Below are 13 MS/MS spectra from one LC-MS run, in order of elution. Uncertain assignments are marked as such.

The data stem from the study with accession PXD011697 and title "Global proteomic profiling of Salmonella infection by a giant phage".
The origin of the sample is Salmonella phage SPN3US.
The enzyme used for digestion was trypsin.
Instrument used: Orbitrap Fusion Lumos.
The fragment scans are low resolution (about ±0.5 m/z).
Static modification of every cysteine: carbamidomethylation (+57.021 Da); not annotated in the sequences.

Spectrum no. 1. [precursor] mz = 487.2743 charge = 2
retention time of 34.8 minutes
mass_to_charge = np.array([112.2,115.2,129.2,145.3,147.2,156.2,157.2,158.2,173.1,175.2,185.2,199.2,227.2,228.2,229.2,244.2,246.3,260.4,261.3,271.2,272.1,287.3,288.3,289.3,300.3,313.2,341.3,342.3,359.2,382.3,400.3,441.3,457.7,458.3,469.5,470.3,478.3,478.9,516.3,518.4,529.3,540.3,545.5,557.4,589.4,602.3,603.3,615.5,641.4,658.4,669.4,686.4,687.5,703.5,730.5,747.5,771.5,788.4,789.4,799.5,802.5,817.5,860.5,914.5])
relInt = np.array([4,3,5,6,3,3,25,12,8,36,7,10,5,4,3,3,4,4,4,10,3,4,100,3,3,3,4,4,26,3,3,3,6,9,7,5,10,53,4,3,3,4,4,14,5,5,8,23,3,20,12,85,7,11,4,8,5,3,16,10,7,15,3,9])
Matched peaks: 288.3 -> y2, 686.4 -> b6, 175.2 -> y1, 359.2 -> b3, 157.2 -> y1-H2O, 615.5 -> y5, 817.5 -> y7, 557.4 -> b5, 669.4 -> b6-NH3, 271.2 -> y2-NH3, 799.5 -> b7, 478.3 -> precursor-H2O²⁺, 458.3 -> b4, 687.5 -> b6 iso1, 771.5 -> a7, 227.2 -> b2-NH3, 129.2 -> a1, 730.5 -> y6, 516.3 -> y4, 342.3 -> b3-NH3, 341.3 -> b3-H2O, 540.3 -> b5-NH3, 441.3 -> b4-NH3, 244.2 -> b2
Leading candidate: RSDVVEIR
Chance of being right: 99%
Stretches of unproven order: none

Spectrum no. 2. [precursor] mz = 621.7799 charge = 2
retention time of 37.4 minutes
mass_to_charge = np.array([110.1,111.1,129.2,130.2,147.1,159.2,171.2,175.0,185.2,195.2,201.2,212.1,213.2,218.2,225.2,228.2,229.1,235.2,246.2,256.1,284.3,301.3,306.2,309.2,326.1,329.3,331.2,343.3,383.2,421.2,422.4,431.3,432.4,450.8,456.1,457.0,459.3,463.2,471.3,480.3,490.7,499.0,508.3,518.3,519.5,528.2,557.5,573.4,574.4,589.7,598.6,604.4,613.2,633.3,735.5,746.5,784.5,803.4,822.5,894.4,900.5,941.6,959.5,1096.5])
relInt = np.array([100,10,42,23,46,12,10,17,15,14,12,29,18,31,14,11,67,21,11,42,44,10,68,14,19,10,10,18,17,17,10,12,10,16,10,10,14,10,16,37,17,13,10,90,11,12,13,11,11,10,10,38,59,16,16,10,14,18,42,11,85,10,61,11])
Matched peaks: 518.3 -> y4, 900.5 -> y8, 306.2 -> y2, 229.1 -> b2, 613.2 -> precursor-H2O²⁺, 822.5 -> b8, 212.1 -> b2-NH3, 326.1 -> b3-NH3, 803.4 -> y7, 343.3 -> b3, 175.0 -> y1, 421.2 -> y3, 450.8 -> y8²⁺, 633.3 -> y5, 201.2 -> a2, 746.5 -> y6
Leading candidate: NNNPGLDPDMR
Chance of being right: 99%
Stretches of unproven order: none

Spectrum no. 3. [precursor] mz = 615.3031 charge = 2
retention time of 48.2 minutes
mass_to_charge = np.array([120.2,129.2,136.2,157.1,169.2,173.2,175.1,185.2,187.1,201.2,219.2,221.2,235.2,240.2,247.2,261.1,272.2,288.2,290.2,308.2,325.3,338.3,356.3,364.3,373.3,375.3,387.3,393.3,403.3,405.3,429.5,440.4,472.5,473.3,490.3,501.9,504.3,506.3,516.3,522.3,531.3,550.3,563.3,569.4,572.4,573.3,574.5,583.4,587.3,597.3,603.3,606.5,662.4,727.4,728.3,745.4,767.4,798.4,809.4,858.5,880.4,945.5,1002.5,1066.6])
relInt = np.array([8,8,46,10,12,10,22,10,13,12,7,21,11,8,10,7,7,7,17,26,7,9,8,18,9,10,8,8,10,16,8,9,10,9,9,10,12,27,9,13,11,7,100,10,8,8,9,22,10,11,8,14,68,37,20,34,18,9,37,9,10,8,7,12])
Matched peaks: 563.3 -> y5, 662.4 -> y6, 809.4 -> y7, 506.3 -> y4, 308.2 -> b3, 175.1 -> y1, 221.2 -> b2, 290.2 -> b3-H2O, 405.3 -> y7²⁺, 606.5 -> precursor-H2O²⁺, 1066.6 -> y10, 157.1 -> y1-H2O, 403.3 -> b4-H2O, 338.3 -> y2, 393.3 -> a4, 550.3 -> b5-H2O
Leading candidate: YGSLM[Oxidation]VGPAYR
Chance of being right: 99%
Stretches of unproven order: P8-A9

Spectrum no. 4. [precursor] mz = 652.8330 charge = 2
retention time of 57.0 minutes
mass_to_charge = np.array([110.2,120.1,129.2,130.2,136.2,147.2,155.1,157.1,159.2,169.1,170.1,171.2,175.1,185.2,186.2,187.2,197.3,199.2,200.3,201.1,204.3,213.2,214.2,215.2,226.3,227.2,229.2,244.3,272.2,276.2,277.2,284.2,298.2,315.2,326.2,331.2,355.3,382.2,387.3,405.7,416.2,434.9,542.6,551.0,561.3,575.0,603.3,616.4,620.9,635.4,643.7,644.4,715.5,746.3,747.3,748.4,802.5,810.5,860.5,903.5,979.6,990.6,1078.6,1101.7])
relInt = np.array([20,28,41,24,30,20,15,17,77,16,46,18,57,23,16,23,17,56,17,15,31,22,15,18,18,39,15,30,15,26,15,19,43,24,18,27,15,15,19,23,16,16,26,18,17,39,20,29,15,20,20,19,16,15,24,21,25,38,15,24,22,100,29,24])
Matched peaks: 990.6 -> y9, 175.1 -> y1, 298.2 -> b2-NH3, 616.4 -> y5, 802.5 -> y7, 903.5 -> y8, 315.2 -> b2, 387.3 -> y3, 157.1 -> y1-H2O, 715.5 -> y6
Leading candidate: WQSTSVNDVLR
Chance of being right: 99%
Stretches of unproven order: W1-Q2, N7-D8, V9-L10

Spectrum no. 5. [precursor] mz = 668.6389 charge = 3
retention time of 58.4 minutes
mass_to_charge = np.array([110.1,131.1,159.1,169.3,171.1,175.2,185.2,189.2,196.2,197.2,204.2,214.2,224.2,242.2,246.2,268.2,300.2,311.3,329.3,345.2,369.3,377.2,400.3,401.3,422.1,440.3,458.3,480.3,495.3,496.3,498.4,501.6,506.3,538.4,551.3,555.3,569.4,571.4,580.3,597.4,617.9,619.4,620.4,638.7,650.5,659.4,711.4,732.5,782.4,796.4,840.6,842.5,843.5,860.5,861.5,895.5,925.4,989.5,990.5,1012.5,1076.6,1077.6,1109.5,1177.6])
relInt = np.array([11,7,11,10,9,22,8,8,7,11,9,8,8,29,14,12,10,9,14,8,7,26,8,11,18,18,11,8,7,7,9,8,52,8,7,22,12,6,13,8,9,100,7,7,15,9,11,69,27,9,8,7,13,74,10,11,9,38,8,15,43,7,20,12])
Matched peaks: 506.3 -> y8²⁺, 782.4 -> b7, 175.2 -> y1, 555.3 -> y9²⁺, 1109.5 -> y9, 1012.5 -> y8, 580.3 -> b5, 711.4 -> b6, 110.1 -> immonium H, 895.5 -> b8, 796.4 -> y6, 925.4 -> y7, 538.4 -> y4
Leading candidate: LHEEAMALPSEEEYAER
Chance of being right: 99%
Stretches of unproven order: L1-A5, Y14-E16

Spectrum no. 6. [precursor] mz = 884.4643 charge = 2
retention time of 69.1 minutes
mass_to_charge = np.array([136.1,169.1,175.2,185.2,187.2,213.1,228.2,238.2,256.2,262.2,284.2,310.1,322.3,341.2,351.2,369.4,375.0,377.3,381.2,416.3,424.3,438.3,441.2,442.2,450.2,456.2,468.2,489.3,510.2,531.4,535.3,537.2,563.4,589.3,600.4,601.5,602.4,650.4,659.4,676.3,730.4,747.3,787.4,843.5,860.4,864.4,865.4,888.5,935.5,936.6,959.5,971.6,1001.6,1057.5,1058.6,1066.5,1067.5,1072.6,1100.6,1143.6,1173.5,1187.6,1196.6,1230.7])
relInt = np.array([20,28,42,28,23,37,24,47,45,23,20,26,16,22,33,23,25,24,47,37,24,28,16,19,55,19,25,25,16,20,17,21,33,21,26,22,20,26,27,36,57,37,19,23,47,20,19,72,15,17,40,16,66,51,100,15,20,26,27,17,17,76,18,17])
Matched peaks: 1058.6 -> b11, 1001.6 -> b10, 175.2 -> y1, 213.1 -> b2-H2O, 284.2 -> b3-H2O, 1173.5 -> b12, 1230.7 -> b13
Leading candidate: ETASIALDLSGDGLHLR
Chance of being right: 45%
Alternatives: NAEERLAAFIYNLSR picked at isotope +1 - 20%
The evidence is split between these peptides.

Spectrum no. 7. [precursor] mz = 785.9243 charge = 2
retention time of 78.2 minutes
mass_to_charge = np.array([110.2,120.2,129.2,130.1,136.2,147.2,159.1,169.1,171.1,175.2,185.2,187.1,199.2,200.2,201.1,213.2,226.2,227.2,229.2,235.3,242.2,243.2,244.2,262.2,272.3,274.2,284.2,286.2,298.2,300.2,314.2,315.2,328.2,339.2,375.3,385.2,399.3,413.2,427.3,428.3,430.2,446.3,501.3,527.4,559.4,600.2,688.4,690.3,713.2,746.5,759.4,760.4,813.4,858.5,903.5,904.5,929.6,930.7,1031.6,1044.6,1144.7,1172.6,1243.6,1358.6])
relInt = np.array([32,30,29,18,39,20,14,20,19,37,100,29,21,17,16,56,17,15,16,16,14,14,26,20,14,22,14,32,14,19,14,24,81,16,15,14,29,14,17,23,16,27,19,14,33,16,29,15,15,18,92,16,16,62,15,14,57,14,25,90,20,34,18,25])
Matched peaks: 185.2 -> a2, 759.4 -> y7, 1044.6 -> y10, 328.2 -> b3, 858.5 -> y8, 929.6 -> y9, 213.2 -> b2, 175.2 -> y1, 1172.6 -> y11, 559.4 -> y5, 688.4 -> y6, 399.3 -> b4, 446.3 -> y4, 244.2 -> y2-H2O, 1358.6 -> y13, 428.3 -> y4-H2O, 262.2 -> y2, 300.2 -> a3, 1243.6 -> y12, 760.4 -> y7 iso1, 375.3 -> y3, 527.4 -> b5, 930.7 -> y9 iso1
Leading candidate: LVDAQDAVAELAISR
Chance of being right: 50%
Alternatives: LVDAQDAVAELALSR - 50%
These differ only by I and L, which have the same mass.

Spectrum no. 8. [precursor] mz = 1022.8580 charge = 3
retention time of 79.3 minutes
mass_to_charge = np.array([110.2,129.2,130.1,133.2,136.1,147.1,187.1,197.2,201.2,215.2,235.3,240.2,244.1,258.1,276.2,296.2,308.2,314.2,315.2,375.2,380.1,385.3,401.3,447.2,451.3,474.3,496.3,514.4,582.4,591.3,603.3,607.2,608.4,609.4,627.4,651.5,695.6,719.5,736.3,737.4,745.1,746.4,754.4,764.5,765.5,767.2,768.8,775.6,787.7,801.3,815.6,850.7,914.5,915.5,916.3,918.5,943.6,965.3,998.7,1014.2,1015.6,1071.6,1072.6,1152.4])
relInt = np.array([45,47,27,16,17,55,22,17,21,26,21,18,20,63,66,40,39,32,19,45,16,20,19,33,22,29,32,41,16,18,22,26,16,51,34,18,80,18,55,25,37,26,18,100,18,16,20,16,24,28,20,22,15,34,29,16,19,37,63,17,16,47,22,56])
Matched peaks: 764.5 -> b7, 276.2 -> y2, 998.7 -> y17²⁺, 1152.4 -> y20²⁺, 147.1 -> y1, 736.3 -> y19³⁺, 609.4 -> b6-H2O, 1071.6 -> b10, 129.2 -> y1-H2O, 375.2 -> y3, 110.2 -> immonium H, 514.4 -> b5, 296.2 -> b3-H2O, 627.4 -> b6, 314.2 -> b3, 496.3 -> b5-H2O, 474.3 -> y4, 215.2 -> b2, 746.4 -> b7-H2O, 603.3 -> y5, 187.1 -> a2, 1072.6 -> b10 iso1, 815.6 -> y7, 385.3 -> b4, 943.6 -> y8, 765.5 -> b7 iso1, 197.2 -> b2-H2O, 136.1 -> immonium Y, 775.6 -> y13²⁺
Leading candidate: LTVAELHPPIPGYECPPDHQLVEVVEK
Chance of being right: 99%
Stretches of unproven order: L1-T2, P9-I10, P11-E14, C15-H19, L21-V22

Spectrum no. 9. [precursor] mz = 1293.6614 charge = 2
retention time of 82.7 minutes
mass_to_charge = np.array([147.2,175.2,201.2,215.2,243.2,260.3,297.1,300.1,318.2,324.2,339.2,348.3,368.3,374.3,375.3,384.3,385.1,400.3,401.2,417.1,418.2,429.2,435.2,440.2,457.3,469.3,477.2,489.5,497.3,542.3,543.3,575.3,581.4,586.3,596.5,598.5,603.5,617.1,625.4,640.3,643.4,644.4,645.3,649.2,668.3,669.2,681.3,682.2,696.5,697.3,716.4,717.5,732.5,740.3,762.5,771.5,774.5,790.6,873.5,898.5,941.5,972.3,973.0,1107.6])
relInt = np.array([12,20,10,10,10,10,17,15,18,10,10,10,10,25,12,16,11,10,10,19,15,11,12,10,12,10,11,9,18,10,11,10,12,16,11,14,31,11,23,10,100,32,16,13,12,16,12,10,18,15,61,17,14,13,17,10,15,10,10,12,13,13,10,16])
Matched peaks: 643.4 -> b6, 716.4 -> y6, 644.4 -> b6 iso1, 603.5 -> y5, 175.2 -> y1, 717.5 -> y6 iso1, 1107.6 -> y9, 586.3 -> y5-NH3, 740.3 -> b7, 435.2 -> y3, 400.3 -> a4, 542.3 -> b5
Leading candidate: VVNDNTPQAAKEPDYLDIPAFLR
Chance of being right: 90%
Stretches of unproven order: V1-N5, Q8-D14, Y15-D17, P19-A20, F21-L22

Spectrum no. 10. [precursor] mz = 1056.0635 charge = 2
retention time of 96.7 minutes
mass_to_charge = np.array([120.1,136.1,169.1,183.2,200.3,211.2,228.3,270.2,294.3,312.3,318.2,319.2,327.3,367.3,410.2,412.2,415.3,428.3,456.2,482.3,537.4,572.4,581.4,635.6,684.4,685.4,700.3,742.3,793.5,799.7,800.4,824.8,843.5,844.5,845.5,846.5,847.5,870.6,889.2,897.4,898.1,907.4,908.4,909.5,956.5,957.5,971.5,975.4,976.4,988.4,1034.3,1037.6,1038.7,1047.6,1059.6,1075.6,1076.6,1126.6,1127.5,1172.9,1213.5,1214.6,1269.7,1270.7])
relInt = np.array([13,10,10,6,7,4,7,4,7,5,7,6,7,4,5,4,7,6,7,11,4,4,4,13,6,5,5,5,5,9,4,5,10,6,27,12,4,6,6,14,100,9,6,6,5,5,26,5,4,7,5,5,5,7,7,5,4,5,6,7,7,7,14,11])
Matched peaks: 971.5 -> y19²⁺, 897.4 -> y18²⁺ or b18²⁺, 120.1 -> immonium F, 843.5 -> y8, 799.7 -> b8 or y16²⁺, 318.2 -> b3, 456.2 -> y4, 1213.5 -> y12, 415.3 -> b4, 870.6 -> a9, 684.4 -> b7, 844.5 -> y8 iso1, 1126.6 -> y11, 956.5 -> y9, 742.3 -> y7
Leading candidate: GLFPVGLDVSGLITSAQHGDK
Chance of being right: 99%
Stretches of unproven order: G1-L2, V5-L7, D8-V9, G11-L12, S15-Q17, H18-K21

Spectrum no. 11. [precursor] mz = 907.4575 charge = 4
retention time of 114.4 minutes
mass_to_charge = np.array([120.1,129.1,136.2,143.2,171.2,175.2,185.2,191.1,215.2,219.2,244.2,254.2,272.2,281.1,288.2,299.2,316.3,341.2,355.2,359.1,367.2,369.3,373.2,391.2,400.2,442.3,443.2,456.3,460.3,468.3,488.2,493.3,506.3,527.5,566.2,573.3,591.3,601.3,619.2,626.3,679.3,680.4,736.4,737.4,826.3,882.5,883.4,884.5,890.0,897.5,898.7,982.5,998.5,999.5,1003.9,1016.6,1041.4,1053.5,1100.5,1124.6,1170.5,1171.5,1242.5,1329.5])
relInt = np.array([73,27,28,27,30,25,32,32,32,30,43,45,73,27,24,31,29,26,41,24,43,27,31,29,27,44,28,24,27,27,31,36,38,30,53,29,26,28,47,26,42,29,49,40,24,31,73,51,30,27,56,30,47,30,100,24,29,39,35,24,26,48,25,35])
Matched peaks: 883.4 -> y8, 120.1 -> immonium F, 566.2 -> y5, 884.5 -> y8 iso1, 736.4 -> y7, 619.2 -> b6, 442.3 -> y8²⁺, 244.2 -> y2, 679.3 -> y6, 1053.5 -> y10, 506.3 -> b5, 191.1 -> a2, 488.2 -> b5-H2O, 219.2 -> b2, 527.5 -> y10²⁺, 391.2 -> b4, 601.3 -> b6-H2O, 129.1 -> y1-H2O, 591.3 -> a6, 1124.6 -> y11
Leading candidate: FAGDDLPSNPVACALAIADKM[Oxidation]DTLAGIFGIGQHPK
Chance of being right: 90%
Stretches of unproven order: F1-A2, G3-D4, P7-L24, G26-I27, G31-H33, P34-K35

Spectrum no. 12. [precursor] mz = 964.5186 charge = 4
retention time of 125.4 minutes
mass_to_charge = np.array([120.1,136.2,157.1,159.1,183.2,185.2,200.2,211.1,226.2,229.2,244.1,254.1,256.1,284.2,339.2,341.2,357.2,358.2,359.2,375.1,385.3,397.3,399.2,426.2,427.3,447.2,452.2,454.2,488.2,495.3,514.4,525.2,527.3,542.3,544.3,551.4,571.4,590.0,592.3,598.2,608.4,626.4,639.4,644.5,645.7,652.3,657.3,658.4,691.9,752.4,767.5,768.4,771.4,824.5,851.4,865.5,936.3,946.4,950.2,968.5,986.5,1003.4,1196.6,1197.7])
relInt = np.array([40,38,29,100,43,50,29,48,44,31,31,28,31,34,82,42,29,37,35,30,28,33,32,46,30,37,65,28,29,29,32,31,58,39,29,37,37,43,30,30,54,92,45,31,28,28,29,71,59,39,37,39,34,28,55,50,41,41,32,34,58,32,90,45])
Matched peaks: 159.1 -> immonium W, 1196.6 -> y11, 658.4 -> y6, 986.5 -> y9, 185.2 -> b2, 1197.7 -> y11 iso1, 341.2 -> y3-H2O, 120.1 -> immonium F, 542.3 -> b6, 571.4 -> y5, 771.4 -> y7, 1003.4 -> b20²⁺, 256.1 -> b3, 357.2 -> b4, 157.1 -> a2 or y1-H2O, 454.2 -> b5-NH3
Leading candidate: IAATNAISDIFAM[Oxidation]GGKPIM[Oxidation]AIAILGWPINTLSPDIAR
Chance of being right: 90%
Stretches of unproven order: I1-A2, N5-A6, I7-A20, I21-W26, P27-I28, N29-T30, P33-R37

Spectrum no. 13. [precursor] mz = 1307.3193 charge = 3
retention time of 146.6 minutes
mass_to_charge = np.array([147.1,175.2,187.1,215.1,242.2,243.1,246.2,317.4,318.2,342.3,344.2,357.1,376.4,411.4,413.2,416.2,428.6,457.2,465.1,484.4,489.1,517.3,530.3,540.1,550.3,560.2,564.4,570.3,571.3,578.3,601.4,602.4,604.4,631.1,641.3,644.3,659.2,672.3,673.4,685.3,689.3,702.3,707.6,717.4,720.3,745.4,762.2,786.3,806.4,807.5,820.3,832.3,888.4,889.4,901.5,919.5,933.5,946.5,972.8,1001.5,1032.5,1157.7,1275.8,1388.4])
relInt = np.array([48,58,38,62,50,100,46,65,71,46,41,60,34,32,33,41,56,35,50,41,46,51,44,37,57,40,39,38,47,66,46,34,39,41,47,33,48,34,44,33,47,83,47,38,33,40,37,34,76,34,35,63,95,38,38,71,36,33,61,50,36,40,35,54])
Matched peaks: 243.1 -> b2, 888.4 -> y9, 702.3 -> y7, 806.4 -> b7, 919.5 -> b8, 215.1 -> a2, 972.8 -> y19²⁺, 175.2 -> y1, 1388.4 -> y28²⁺, 1001.5 -> y10, 659.2 -> b6, 246.2 -> y2, 601.4 -> y6, 342.3 -> b3, 530.3 -> y5, 416.2 -> y4, 1157.7 -> y12, 889.4 -> y9 iso1, 1032.5 -> b9, 807.5 -> b7 iso1
Leading candidate: ELVSDDFILLSGDDASALDFM[Oxidation]QLGGHGVISVTANVAAR
Chance of being right: 90%
Stretches of unproven order: E1-L2, S4-D6, S11-D19, F20-H26, G27-V28, S30-V31, V35-A36